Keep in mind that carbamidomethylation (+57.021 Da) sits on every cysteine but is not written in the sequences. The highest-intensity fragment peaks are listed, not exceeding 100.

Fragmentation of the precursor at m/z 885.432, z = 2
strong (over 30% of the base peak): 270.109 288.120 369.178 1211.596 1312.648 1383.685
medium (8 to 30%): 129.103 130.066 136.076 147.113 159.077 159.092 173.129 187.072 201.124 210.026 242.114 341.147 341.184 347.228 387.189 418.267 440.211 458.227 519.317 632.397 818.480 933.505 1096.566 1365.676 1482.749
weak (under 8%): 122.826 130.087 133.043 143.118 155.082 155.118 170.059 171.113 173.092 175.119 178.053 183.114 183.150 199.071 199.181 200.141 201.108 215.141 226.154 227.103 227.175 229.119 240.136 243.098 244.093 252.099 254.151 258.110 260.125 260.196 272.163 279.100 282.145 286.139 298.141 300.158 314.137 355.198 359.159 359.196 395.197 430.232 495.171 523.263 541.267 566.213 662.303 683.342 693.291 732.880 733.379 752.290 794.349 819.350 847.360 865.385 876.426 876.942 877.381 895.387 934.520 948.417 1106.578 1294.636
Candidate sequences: {"DATVATDYDWLTASIK": "secure, 99%"}
PTMs: none | Calculated mass: 1768.8519 Da | Explained intensity: 82% | Bond coverage: 14 of 15 | Neutral mass: 1768.849 Da
Ion assignments:
| m/z | ion |
|---|---|
| 147.113 | y1+ |
| 260.196 | y2+ |
| 347.228 | y3+ |
| 418.267 | y4+ |
| 519.317 | y5+ |
| 632.397 | y6+ |
| 818.480 | y7+ |
| 933.505 | y8+ |
| 1096.566 | y9+ |
| 1211.596 | y10+ |
| 1312.648 | y11+ |
| 1383.685 | y12+ |
| 1482.749 | y13+ |
| 187.072 | b2+ |
| 288.120 | b3+ |
| 387.189 | b4+ |
| 458.227 | b5+ |
| 129.103 | y1-H2O+ |
| 130.087 | y1-NH3+ |
| 1294.636 | y11-H2O+ |
| 1365.676 | y12-H2O+ |
| 683.342 | y12-H2O++ |
| 732.880 | y13-H2O++ |
| 270.109 | b3-H2O+ |
| 369.178 | b4-H2O+ |
| 440.211 | b5-H2O+ |
| 541.267 | b6-H2O+ |
| 819.350 | b8-H2O+ |
| 159.077 | a2+ |
| 260.125 | a3+ |
| 359.196 | a4+ |
| 430.232 | a5+ |
| 876.426 | p-H2O++ |
| 143.118 | internal VA-CO |
| 155.082 | internal AT-H2O |
| 171.113 | internal VA |
| 173.092 | internal AT |
| 173.129 | internal TV-CO |
| 183.114 | internal TV-H2O |
| 201.124 | internal TV |
| 215.141 | internal LT |
| 254.151 | internal ATV-H2O |
| 272.163 | internal ATV |
| 279.100 | internal DY |
| 495.171 | internal TDYD |
| 136.076 | Y immonium |
| 159.092 | W immonium |
| 733.379 | y13-H2O++ 13C |

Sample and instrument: For digestion, trypsin was used. The mass spectrometer used for acquisition was Q Exactive.